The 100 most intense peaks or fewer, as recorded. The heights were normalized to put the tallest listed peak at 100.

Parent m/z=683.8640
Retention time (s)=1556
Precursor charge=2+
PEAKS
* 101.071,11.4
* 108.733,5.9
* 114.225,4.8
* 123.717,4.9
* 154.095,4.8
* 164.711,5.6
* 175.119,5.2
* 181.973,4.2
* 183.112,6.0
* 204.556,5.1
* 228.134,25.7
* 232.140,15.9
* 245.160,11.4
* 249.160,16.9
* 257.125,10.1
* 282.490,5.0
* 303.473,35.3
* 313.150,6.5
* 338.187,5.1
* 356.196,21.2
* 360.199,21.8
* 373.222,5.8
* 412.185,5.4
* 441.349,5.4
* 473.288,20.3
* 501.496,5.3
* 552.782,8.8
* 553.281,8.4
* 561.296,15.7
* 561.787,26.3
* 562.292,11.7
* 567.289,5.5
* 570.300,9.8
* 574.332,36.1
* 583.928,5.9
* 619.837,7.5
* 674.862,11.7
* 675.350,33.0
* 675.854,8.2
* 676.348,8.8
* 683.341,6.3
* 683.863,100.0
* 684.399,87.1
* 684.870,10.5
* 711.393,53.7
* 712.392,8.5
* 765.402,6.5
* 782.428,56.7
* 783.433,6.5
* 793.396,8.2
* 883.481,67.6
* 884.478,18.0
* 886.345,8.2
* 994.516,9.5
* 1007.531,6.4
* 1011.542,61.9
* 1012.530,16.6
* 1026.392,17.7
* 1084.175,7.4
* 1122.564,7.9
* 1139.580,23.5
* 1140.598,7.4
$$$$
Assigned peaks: y1 (175.119), y2 (232.140), y3 (360.199), y4 (473.288), y5 (574.332), y6 (711.393), y7 (782.428), y8 (883.481), y9 (1011.542), y10 (1139.580), y10++ (570.300), y11++ (619.837), b3 (228.134), b4 (356.196), b8 (793.396), b10 (1007.531), y7-NH3 (765.402), y9-NH3 (994.516), y10-NH3 (1122.564), y10-H2O++ (561.296), y10-NH3++ (561.787), b4-H2O (338.187), b6-H2O (567.289), a2 (101.071), parent-H2O++ (674.862), parent-NH3++ (675.350), parent++ (683.863), internal QQ (257.125), y10-NH3++ isotope (562.292), parent-NH3++ isotope (675.854), y6 isotope (712.392), y7 isotope (783.433), y8 isotope (884.478)
Top candidate: AGVQQTAHTIQGR
Reliability: near certain, 99%
Alternatives: none in contention
PTMs: none | Monoisotopic mass: 1365.7113 Da | Precursor mass error: +1.6 ppm | Intensity explained: 69% | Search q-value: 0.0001 | From protein: Vinculin (Vinc, O46037) | Measured neutral mass: 1365.713 Da | Residues the ladder does not order: A1-G2

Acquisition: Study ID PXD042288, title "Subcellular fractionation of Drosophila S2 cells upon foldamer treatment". The biological source of the sample is Drosophila melanogaster. Recorded for this sample: material: cultured cells; medium: Schneider's Drosophila medium; time: 48 h. Digest: trypsin. Mass spectrometer Q Exactive HF, fragmentation HCD.